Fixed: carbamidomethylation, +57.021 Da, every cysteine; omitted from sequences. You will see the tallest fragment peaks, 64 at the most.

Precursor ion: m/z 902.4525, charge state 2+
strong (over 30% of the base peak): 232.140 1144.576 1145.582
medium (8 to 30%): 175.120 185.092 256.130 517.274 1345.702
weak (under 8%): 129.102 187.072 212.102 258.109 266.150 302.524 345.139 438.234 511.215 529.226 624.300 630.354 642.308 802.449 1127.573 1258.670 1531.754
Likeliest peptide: TTAGESLPNMTAIGLDGR (90%)
Modified residues: none
Calculated monoisotopic mass: 1802.8833 Da
Mass error: +4.0 ppm
Precursor neutral mass: 1802.890 Da
Fragment matches: [(175.120, "y1+"), (185.092, "b2-H2O+"), (187.072, "int GE"), (212.102, "int PN"), (232.140, "y2+"), (256.130, "b3-H2O+"), (258.109, "int AGE"), (345.139, "int AGES"), (517.274, "y5+"), (529.226, "b6-H2O+"), (630.354, "y6+"), (642.308, "b7-H2O+"), (802.449, "y8+"), (1127.573, "y11-NH3+"), (1144.576, "y11+")]

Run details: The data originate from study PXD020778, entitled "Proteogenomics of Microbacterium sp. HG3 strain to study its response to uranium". The sample was sourced from Microbacterium sp. Proteins were separated by SDS-PAGE, gel bands were excised and digested with trypsin, and peptides were analysed by nanoLC-MS/MS with a 180-min gradient on a Q Exactive HF. Sample conditions: strain: HG3. Digestion protease: trypsin. Instrument for these spectra: Q Exactive HF.